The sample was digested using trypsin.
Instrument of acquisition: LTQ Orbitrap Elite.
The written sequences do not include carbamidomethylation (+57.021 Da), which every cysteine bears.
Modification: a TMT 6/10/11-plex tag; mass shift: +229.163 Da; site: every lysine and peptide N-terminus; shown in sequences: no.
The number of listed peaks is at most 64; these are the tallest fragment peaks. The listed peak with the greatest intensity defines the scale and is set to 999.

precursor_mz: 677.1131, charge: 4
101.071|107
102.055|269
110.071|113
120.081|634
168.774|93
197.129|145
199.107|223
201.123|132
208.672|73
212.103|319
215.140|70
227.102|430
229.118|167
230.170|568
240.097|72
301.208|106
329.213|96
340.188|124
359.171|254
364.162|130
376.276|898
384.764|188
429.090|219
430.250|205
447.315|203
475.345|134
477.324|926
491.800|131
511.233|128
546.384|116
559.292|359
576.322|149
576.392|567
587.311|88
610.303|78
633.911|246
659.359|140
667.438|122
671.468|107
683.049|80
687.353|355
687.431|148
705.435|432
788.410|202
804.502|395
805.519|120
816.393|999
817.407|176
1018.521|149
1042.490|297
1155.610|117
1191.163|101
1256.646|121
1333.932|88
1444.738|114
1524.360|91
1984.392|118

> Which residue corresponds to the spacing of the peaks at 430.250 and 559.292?
Observed 129.042, residue mass 129.043, matched to glutamate (E).

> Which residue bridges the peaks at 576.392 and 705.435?
Taking the difference yields 129.043, in agreement with glutamate (E), residue mass 129.043.

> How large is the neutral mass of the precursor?
Result 2704.423 Da; calc: (m/z − 1.00728) × 4.

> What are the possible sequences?
AEEQEPELTSTPNFVVEVTK
Probability correct: 99%
Next best: -

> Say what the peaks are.
m/z 101.071: imm(Q)
m/z 102.055: imm(E)
m/z 120.081: imm(F)
m/z 197.129: LT-H2O internal
m/z 199.107: TP internal
m/z 201.123: VT internal
m/z 212.103: PN internal
m/z 215.140: LT internal
m/z 227.102: EP internal
m/z 229.118: VE internal
m/z 230.170: tag ion
m/z 301.208: b1
m/z 340.188: PEL internal
m/z 359.171: PNF internal
m/z 376.276: y1
m/z 430.250: b2
m/z 477.324: y2
m/z 559.292: b3
m/z 576.392: y3
m/z 659.359: a4
m/z 687.353: b4
m/z 687.431: y4-H2O
m/z 705.435: y4
m/z 804.502: y5
m/z 816.393: b5
m/z 1042.490: b7

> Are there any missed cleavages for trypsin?
Count: 0.

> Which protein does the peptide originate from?
Complement component 1 Q subcomponent-binding protein, mitochondrial (C1qbp, O35796), residues 153 to 172.

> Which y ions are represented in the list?
y1, y2, y3, y4 and y5.

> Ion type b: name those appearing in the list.
b1, b2, b3, b4, b5 and b7.